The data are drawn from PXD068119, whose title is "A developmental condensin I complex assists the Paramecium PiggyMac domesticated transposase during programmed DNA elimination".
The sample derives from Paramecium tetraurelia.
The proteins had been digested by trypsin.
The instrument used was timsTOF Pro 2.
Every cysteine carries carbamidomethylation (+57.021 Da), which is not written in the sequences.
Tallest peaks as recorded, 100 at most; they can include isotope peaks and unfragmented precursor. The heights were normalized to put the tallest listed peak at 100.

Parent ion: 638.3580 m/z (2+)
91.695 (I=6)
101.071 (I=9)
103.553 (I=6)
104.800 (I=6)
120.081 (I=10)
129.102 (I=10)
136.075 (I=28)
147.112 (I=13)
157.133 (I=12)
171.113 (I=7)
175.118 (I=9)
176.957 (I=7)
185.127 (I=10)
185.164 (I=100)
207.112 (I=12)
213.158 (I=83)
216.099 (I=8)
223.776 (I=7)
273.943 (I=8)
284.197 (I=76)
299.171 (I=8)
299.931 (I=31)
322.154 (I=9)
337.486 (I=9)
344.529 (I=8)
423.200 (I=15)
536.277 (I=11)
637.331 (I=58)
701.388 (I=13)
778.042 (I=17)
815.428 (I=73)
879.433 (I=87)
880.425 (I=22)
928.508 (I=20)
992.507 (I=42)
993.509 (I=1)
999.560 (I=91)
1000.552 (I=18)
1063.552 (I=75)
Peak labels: a2 (185.164), y9-CH4SO (999.560), y7 (879.433), b2 (213.158), b3 (284.197), y9 (1063.552), y7-CH4SO (815.428), y8 (992.507), y3 (423.200), y6-CH4SO (701.388), internal AI-CO (157.133), y4 (536.277), internal AI (185.127), immonium Q (101.071), y2 (322.154), y1 (175.118), internal AIN (299.171), internal VA (171.113), y8 13C (993.509)
First choice: IVAINQTLTM[Oxidation]R, probability 99%
Elemental formula: C54H98N16O17S; Calculated monoisotopic mass: 1274.7017 Da; Matched intensity: 71%; Bond coverage: 7 of 10; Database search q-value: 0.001; Measured neutral mass: 1274.701 Da